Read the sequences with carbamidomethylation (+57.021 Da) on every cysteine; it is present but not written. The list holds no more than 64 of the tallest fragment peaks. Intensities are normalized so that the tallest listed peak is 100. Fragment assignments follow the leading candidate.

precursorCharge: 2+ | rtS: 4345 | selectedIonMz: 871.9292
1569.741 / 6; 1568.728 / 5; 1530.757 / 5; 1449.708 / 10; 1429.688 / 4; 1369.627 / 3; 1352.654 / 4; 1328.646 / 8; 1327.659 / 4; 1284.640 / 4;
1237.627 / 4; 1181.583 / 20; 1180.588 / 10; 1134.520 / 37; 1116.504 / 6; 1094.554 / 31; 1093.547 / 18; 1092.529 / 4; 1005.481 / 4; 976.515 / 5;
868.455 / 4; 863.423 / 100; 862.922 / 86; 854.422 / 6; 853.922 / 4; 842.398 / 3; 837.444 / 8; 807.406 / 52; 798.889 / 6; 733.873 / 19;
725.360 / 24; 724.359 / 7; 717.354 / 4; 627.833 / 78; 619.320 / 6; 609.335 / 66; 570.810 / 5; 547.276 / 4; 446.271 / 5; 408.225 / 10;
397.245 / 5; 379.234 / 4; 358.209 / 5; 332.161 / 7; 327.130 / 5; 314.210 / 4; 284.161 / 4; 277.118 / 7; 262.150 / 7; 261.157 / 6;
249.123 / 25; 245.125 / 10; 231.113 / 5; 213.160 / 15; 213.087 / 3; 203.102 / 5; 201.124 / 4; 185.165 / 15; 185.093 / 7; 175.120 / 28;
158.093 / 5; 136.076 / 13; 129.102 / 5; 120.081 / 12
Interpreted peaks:
m/z 175.120: y1+
m/z 262.150: y2+
m/z 446.271: y4+
m/z 609.335: y5+
m/z 724.359: y6+
m/z 837.444: y7+
m/z 570.810: y9++
m/z 627.833: y10++
m/z 733.873: y12++
m/z 807.406: y13++
m/z 277.118: b2+
m/z 1134.520: b9+
m/z 1568.728: b13+
m/z 158.093: y1-NH3+
m/z 245.125: y2-NH3+
m/z 358.209: y3-NH3+
m/z 976.515: y8-NH3+
m/z 1237.627: y10-NH3+
m/z 619.320: y10-NH3++
m/z 1352.654: y11-NH3+
m/z 1449.708: y12-NH3+
m/z 725.360: y12-NH3++
m/z 798.889: y13-NH3++
m/z 1116.504: b9-H2O+
m/z 249.123: a2+
m/z 862.922: p-H2O++
m/z 185.093: internal PD-CO
m/z 201.124: internal LS
m/z 213.087: internal PD
m/z 327.130: internal PDN
m/z 120.081: imm F
m/z 136.076: imm Y
m/z 863.423: p-H2O++ isotope
m/z 1569.741: b13+ isotope
Rank 1: EFPDNFRLDYALSR
Estimated confidence: 99%
Chemical formula: C79H115N21O24
Monoisotopic mass: 1741.8424 Da
Measured neutral mass: 1741.844 Da

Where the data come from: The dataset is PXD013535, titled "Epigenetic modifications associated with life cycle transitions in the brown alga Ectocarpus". Taxon: Ectocarpus siliculosus. Experimental condition: strain: Ec32; material: histones from isolated nuclei; extract: acid-extracted histones, SDS-PAGE gel band, protease digest. The peptides come from proteins digested with trypsin. For these measurements the instrument was Q Exactive HF-X and fragmentation was done by HCD.